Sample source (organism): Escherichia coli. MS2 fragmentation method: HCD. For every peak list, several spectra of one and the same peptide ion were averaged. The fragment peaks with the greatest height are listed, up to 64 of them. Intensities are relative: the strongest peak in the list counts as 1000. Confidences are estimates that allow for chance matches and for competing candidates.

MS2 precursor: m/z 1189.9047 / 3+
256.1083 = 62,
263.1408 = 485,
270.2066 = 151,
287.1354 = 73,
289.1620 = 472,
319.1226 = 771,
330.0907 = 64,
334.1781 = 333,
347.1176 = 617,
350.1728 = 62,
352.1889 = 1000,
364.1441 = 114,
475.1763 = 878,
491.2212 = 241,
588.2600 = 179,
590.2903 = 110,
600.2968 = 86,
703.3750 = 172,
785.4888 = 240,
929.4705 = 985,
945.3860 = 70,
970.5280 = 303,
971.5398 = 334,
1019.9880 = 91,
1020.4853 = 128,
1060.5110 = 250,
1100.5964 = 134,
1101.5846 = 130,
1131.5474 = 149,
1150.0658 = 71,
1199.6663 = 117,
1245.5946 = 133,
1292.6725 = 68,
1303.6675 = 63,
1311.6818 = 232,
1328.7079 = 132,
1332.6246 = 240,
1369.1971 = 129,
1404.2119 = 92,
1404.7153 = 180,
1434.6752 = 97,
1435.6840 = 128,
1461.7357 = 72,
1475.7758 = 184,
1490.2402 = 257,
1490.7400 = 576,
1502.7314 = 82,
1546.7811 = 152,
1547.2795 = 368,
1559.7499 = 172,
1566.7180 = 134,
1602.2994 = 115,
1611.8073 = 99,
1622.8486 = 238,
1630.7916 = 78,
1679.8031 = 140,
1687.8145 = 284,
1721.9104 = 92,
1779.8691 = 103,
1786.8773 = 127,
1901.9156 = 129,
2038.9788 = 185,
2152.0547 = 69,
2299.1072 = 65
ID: C[Carbamidomethyl]WQLGDAN[Deamidated]PILFIHDVGAGGLSNAMPELVSDGGR
Match confidence: 99%
Mods: carbamidomethylation on C1 and deamidation on N8 | Formula: C155H239N43O50S2 | Monoisotopic mass: 3566.6922 Da | Explained intensity: 66% | Bonds covered: 24 of 33 | Protein: Phosphoribosylformylglycinamidine synthase (purL, P15254) | Location: 488-521
Ion assignments: 287.1354 -> y6-NH3^2+; 289.1620 -> y3; 319.1226 -> a2; 347.1176 -> b2; 352.1889 -> y7^2+; 475.1763 -> b3; 491.2212 -> y5; 588.2600 -> b4; 590.2903 -> y6; 703.3750 -> y7; 929.4705 -> y9; 1019.9880 -> y21^2+; 1020.4853 -> y21^2+ isotope; 1060.5110 -> y10; 1131.5474 -> y11; 1150.0658 -> y23^2+; 1245.5946 -> y12; 1311.6818 -> y26^2+; 1332.6246 -> y13; 1369.1971 -> y27^2+; 1404.7153 -> y28^2+; 1490.7400 -> y30^2+; 1502.7314 -> y15; 1547.2795 -> y31^2+; 1559.7499 -> y16; 1602.2994 -> y32-H2O^2+; 1630.7916 -> y17; 1687.8145 -> y18; 1786.8773 -> y19; 1901.9156 -> y20; 2038.9788 -> y21; 2152.0547 -> y22; 2299.1072 -> y23